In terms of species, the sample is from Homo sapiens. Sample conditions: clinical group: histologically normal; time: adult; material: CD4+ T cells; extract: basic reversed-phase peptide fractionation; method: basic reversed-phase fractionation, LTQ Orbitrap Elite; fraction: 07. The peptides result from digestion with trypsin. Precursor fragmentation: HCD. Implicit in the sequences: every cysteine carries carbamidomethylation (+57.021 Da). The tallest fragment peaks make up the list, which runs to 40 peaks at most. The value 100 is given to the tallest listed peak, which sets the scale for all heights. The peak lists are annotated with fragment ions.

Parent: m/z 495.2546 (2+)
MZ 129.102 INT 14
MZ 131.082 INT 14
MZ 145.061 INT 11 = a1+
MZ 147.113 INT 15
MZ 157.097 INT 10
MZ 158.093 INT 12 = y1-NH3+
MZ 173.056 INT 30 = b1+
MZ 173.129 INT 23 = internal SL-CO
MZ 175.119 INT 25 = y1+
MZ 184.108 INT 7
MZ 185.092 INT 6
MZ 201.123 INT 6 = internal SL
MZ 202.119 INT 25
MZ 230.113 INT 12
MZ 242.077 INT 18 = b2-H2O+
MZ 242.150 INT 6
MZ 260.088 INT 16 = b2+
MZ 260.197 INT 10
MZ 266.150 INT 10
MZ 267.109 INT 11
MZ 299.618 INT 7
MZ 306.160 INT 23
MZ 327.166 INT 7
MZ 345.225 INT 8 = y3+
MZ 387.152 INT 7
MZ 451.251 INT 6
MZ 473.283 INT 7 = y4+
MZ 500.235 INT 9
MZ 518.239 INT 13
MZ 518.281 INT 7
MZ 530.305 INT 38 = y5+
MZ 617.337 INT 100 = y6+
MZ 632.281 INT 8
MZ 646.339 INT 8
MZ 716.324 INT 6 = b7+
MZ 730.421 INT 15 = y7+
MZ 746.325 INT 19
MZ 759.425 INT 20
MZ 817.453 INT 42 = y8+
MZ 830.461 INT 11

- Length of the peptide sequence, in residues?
  It has 9 residues.

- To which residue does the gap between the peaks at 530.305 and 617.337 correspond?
  The interval measures 87.032 and matches serine (S), residue mass 87.032.

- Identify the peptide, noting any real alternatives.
  (+43.01)-ESLSGQAVR
P(correct): 99%

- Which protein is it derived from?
  Putative cytochrome b-c1 complex subunit Rieske-like protein 1 (UQCRFS1P1, P0C7P4), residues 62 to 70 (shared; other genes: 1).